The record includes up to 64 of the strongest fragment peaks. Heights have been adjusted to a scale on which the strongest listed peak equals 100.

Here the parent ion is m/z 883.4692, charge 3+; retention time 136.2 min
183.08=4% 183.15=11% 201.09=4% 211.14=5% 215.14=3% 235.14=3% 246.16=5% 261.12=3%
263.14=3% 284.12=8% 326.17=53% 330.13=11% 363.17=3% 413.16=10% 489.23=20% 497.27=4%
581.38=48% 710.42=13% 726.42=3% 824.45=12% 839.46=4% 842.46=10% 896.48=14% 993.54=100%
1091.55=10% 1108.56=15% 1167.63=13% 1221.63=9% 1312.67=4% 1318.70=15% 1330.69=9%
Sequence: EAELTGKLPVEYPLDPGEEPPIVR
Probability: 99%
Theoretical neutral mass: 2647.3745 Da
Precursor mass error: +4.3 ppm
Intensity explained: 92%
Bond coverage: 11 of 23
Protein: FERM domain-containing protein 4A (Frmd4a, Q8BIE6)
Location: 401-424
Organism: Mus musculus
Observed mass: 2647.386 Da
Peak assignments: y5 = 581.38; y6 = 710.42; y7 = 839.46; y8 = 896.48; y9 = 993.54; y9(2+) = 497.27; y10 = 1108.56; y12 = 1318.70; b2 = 201.09; b3 = 330.13; b8 = 842.46; b11 = 1167.63; b12 = 1330.69; b2-18 = 183.08; b8-18 = 824.45; b12-18 = 1312.67; LP-28 internal = 183.15; LP internal = 211.14; LT internal = 215.14; YP internal = 261.12; PGE internal = 284.12; PVE internal = 326.17; PGEE internal = 413.16; PVEY internal = 489.23

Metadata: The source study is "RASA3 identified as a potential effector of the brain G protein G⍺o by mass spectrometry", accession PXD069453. The biological source of the sample is Mus musculus. The sample: material: whole brain lysate immunoprecipitate; treatment: control IgG IP; extract: gel plug in-gel tryptic digest. Peptides were generated by digestion with trypsin. Instrument | Q Exactive Plus.